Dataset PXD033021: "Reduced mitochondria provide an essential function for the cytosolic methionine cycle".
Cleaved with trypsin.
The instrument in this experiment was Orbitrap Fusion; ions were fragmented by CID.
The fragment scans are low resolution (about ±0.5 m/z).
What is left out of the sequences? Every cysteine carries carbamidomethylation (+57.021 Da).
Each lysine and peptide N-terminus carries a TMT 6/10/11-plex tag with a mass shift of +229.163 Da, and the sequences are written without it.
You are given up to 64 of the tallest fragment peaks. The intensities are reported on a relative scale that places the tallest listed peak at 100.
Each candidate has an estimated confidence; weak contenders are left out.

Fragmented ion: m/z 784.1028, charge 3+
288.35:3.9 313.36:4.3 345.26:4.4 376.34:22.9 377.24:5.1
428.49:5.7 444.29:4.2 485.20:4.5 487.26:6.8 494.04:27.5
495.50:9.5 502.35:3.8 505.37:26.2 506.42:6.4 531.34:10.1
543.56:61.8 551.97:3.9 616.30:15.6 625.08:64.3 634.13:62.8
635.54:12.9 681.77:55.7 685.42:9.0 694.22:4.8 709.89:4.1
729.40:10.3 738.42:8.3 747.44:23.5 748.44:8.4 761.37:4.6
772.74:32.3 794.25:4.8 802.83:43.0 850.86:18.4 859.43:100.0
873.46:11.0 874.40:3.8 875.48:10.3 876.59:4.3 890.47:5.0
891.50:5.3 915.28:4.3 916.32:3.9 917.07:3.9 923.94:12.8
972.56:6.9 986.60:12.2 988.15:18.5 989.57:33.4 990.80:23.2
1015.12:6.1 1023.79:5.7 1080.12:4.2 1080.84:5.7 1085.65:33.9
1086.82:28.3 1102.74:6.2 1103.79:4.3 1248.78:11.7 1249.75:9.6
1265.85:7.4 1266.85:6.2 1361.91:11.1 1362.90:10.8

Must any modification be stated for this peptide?
None.

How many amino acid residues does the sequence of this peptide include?
Length: 17 residues.

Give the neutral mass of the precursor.
Neutral mass = 3 × (m/z − 1.00728) = 2349.287 Da.

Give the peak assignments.
m/z 376.34: y1 +K
m/z 505.37: y2 +E
m/z 747.44: y4 +LE
m/z 875.48: y5 +Q
m/z 989.57: y6 +N
m/z 495.50: y6^2+
m/z 1102.74: y7 +I
m/z 551.97: y7^2+
m/z 1265.85: y8 +Y
m/z 345.26: b1 +D
m/z 444.29: b2 +V
m/z 531.34: b3 +S
m/z 729.40: b5 +PT
m/z 873.46: b7 +SG
m/z 986.60: b8 +L
m/z 494.04: b8^2+
m/z 1085.65: b9 +V
m/z 543.56: b9^2+
m/z 1248.78: b10 +Y
m/z 625.08: b10^2+
m/z 1361.91: b11 +I
m/z 681.77: b11^2+
m/z 738.42: b12^2+ +N
m/z 802.83: b13^2+ +Q
m/z 859.43: b14^2+ +L
m/z 923.94: b15^2+ +E
m/z 988.15: b16^2+ +E
m/z 487.26: y2-H2O
m/z 972.56: y6-NH3
m/z 377.24: y1 13C
m/z 506.42: y2 13C
m/z 748.44: y4 13C
m/z 874.40: b7 13C
m/z 876.59: y5 13C
m/z 1086.82: b9 13C
m/z 1103.79: y7 13C
m/z 1249.75: b10 13C
m/z 1266.85: y8 13C
m/z 1362.90: b11 13C

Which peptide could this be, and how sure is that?
DVSPTSGLVYINQLEEK
Chance of being right: 99%
Next best: nothing close

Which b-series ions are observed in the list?
b1, b2, b3, b5, b7, b8, b9, b10, b11, b12, b13, b14, b15 and b16.

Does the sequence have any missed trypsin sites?
It has none.